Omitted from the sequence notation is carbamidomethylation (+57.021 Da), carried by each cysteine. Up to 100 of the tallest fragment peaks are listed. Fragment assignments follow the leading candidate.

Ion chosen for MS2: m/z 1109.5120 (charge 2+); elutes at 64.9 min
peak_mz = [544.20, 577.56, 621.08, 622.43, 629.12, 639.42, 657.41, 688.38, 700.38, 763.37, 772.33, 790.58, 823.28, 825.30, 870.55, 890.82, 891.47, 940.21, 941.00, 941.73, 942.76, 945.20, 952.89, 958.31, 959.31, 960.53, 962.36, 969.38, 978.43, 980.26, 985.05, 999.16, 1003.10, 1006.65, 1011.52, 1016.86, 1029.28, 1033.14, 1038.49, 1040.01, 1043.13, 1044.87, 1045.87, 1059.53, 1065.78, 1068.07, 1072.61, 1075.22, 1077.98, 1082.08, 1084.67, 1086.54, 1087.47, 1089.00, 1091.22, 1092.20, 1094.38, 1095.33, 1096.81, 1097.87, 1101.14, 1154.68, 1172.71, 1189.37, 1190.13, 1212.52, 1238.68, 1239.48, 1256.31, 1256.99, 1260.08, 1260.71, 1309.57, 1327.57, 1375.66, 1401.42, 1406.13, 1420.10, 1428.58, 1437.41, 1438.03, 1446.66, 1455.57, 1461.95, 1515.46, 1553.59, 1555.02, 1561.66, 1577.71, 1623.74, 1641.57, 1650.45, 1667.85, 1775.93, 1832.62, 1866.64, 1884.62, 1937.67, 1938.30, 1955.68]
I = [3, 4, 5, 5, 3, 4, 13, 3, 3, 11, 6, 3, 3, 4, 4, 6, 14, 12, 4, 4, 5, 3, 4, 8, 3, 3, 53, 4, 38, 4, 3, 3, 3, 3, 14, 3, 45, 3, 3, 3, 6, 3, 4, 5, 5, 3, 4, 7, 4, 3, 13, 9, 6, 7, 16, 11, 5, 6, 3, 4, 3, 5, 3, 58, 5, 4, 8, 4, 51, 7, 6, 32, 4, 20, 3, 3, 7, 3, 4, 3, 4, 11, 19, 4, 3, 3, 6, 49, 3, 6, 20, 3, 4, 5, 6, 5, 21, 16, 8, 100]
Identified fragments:
763.37: y6
891.47: y7
962.36: y8
1189.37: y11
1260.71: y12
1446.66: y13
1561.66: y14
544.20: b5
657.41: b6
772.33: b7
958.31: b8
1029.28: b9
1086.54: b10
1256.31: b12
1327.57: b13
1455.57: b14
1641.57: b15
1884.62: b17
1955.68: b18
1428.58: y13-H2O
940.21: b8-H2O
1011.52: b9-H2O
1238.68: b12-H2O
1309.57: b13-H2O
1623.74: b15-H2O
1937.67: b18-H2O
959.31: b8 M+1
1087.47: b10 M+1
Rank 1: EQQGTIDWAGGLAQWDQAPF
Chance of being right: 0.99
Other candidates: none close
Bonds covered: 12 of 19 | Precursor neutral mass: 2217.009 Da | Specificity: one end was not made by the enzyme

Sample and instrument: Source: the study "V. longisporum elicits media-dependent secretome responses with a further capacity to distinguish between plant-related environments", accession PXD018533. Species: Verticillium longisporum. Digested with trypsin. The peptide ions were fragmented by CID; the mass spectrometer was LTQ Orbitrap Velos. MS2 resolution: low (0.5 m/z tolerance).